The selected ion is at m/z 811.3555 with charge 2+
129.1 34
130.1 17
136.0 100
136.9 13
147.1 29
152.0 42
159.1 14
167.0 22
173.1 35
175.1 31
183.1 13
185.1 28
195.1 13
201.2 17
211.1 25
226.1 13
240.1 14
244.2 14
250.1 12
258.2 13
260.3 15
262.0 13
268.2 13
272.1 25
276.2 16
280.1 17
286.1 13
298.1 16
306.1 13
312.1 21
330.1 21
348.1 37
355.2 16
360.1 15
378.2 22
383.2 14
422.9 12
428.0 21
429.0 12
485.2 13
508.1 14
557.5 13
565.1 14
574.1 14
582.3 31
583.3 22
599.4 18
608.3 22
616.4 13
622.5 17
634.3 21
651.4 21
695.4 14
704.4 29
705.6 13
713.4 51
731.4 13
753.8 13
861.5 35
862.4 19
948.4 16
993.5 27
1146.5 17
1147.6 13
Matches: {"LPS[+79.9663]PTSPLS[+79.9663]PHSNK": "highly likely, 95%"}
Modified residues: phosphorylation on S3 and phosphorylation on S9
Formula: C64H106N18O27P2
Calculated monoisotopic mass: 1620.6950 Da
Precursor mass error: +0.9 ppm
Matched intensity: 24%
Source protein: Protein piccolo (Pclo, Q9QYX7)
Taxon: Mus musculus
Measured neutral mass: 1620.696 Da
Annotated peaks:
147.1: y1 +K
348.1: y3 +SN
485.2: y4 +H
582.3: y5 +P
862.4: y7 +LS[+79.9663]
211.1: b2 +LP
378.2: b3 +S[+79.9663]
129.1: y1-H2O
861.5: y8-H3PO4
948.4: y9-H3PO4
1146.5: y11-H3PO4
280.1: b3-H3PO4
360.1: b3-H2O
183.1: a2

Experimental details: Organism of origin: Mus musculus. The instrument used was Orbitrap Fusion Lumos. Fragments were measured at unit resolution, so match them within 0.5 m/z.